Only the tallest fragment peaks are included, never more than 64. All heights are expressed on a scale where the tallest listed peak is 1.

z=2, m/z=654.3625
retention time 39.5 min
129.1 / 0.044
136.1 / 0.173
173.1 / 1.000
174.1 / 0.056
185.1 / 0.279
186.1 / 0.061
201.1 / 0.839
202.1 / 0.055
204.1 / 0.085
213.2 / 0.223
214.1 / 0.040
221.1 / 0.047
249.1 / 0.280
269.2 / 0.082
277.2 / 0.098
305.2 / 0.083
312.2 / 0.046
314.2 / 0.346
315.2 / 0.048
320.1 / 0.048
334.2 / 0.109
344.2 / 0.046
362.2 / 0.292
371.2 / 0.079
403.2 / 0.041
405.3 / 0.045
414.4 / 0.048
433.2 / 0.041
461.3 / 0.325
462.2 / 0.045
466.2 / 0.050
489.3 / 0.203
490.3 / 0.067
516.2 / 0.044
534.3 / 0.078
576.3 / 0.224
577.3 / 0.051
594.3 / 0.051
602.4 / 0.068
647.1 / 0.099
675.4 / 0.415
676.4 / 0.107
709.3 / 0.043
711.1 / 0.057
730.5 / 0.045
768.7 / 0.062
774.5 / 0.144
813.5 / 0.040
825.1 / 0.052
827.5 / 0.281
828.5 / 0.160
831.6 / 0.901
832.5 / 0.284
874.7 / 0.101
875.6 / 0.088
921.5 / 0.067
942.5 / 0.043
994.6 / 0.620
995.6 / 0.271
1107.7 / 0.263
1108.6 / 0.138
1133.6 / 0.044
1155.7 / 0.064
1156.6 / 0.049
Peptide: SILYGVVDVGTGK [0.99]
Modified residues: none | Chemical formula: C59H98N14O19 | Precursor error: -2.2 ppm | Intensity explained: 67% | Bonds covered: 10 of 12 | From protein: Penicillin-binding protein transpeptidase (Ccel_0478, B8I6G8) | Protein's organism: Ruminiclostridium cellulolyticum | Order not fixed by the main ion series: S1-I2, G12-K13
Fragment matches: y1-H2O at 129.1; Y immonium at 136.1; a2 at 173.1; b2 at 201.1; y2 at 204.1; y3 at 305.2; b3 at 314.2; y4-H2O at 344.2; y4 at 362.2; y5 at 461.3; y5 isotope at 462.2; b5-H2O at 516.2; b5 at 534.3; y6 at 576.3; y6 isotope at 577.3; y7 at 675.4; y7 isotope at 676.4; y8 at 774.5; y9-H2O at 813.5; y9 at 831.6; y9 isotope at 832.5; y10 at 994.6; y10 isotope at 995.6; y11 at 1107.7; y11 isotope at 1108.6; a12 at 1133.6

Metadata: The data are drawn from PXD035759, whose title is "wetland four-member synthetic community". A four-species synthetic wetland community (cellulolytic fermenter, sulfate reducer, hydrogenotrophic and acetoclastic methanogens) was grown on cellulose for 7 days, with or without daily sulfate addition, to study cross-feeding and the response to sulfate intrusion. Conditions of this sample: organism: Ruminiclostridium cellulolyticum + Desulfovibrio vulgaris + Methanospirillum hungatei + Methanosaeta concilii; strain: H10 + Hildenborough + JF-1 + GP6; material: cells (quad-culture cell pellet); medium: modified VM medium with 10 g/L cellulose. The proteins were cleaved with trypsin. Note that the data were acquired on LTQ Orbitrap Elite with HCD fragmentation. Fragment tolerance: 0.5 m/z.